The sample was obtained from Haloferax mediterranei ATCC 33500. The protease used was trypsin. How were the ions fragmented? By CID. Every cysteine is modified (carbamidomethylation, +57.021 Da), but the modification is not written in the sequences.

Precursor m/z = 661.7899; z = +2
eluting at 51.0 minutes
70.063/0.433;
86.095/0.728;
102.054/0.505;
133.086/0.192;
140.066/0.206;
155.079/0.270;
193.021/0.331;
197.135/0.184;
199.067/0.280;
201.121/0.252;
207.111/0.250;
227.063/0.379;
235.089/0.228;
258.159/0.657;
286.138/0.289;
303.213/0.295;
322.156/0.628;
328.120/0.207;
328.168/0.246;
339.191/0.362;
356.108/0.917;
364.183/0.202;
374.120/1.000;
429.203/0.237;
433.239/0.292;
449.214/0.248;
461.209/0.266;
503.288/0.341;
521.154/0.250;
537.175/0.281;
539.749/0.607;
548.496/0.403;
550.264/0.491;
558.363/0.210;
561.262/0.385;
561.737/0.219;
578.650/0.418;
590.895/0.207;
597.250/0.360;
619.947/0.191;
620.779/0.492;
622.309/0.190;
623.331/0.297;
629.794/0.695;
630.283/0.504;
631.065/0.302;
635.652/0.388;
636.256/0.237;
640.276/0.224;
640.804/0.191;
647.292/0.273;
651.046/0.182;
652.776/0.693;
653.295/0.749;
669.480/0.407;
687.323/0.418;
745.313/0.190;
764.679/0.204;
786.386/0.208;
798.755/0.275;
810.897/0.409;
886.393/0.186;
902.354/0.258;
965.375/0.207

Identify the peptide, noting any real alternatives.
#1 EDEYVHLDM[+15.9949]R - 99%

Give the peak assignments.
y(2) = 322.156 | y(4) = 550.264 | y(5) = 687.323 | y(6) = 786.386 | y(8)++ = 539.749 | b(3) = 374.120 | b(4) = 537.175 | b(5) = 636.256 | b(7) = 886.393 | b(2)-H2O = 227.063 | b(3)-H2O = 356.108 | a(1) = 102.054 | parent-H2O++ = 652.776 | imm(L/I) = 86.095

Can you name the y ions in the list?
y2, y4, y5, y6 and y8.